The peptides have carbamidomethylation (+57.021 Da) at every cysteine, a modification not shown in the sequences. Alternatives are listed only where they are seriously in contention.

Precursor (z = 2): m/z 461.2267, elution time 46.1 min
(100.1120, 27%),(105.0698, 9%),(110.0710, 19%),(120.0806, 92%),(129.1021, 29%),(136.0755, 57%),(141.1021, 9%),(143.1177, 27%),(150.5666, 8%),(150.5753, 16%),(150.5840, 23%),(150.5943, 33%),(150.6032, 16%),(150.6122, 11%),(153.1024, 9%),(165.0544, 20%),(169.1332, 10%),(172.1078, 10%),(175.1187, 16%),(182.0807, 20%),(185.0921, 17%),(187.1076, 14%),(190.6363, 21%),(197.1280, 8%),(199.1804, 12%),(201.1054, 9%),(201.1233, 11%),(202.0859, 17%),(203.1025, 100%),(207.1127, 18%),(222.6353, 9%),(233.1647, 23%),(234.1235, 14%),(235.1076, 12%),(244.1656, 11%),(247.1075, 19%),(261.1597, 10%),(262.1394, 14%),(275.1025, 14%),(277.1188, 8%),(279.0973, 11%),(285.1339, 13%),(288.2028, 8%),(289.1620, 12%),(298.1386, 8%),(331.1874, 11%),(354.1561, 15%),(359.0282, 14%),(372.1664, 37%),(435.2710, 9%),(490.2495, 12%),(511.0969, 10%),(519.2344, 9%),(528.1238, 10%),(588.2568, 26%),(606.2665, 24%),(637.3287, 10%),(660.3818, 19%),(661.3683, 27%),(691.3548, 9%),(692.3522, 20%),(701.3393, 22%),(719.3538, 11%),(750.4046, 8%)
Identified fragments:
mz,ion
110.07,immonium H
120.08,immonium F
185.09,y2-H2O
203.10,y2
207.11,a2
235.11,b2
354.16,b3-H2O
372.17,b3
519.23,b4
588.26,b5-H2O
606.27,b5
691.35,a6
701.34,b6-H2O
719.35,b6
Ranking:
1) SFHFSLPS (prob. 0.98)
Formula: C44H60N10O12
Intensity explained: 35%
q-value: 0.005
Order not fixed by the main ion series: S1-F2, P7-S8

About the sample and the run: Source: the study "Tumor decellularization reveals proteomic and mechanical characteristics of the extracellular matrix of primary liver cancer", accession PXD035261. Sample origin: Homo sapiens. Digested with trypsin. MS/MS on Orbitrap Fusion Lumos, fragmentation by HCD.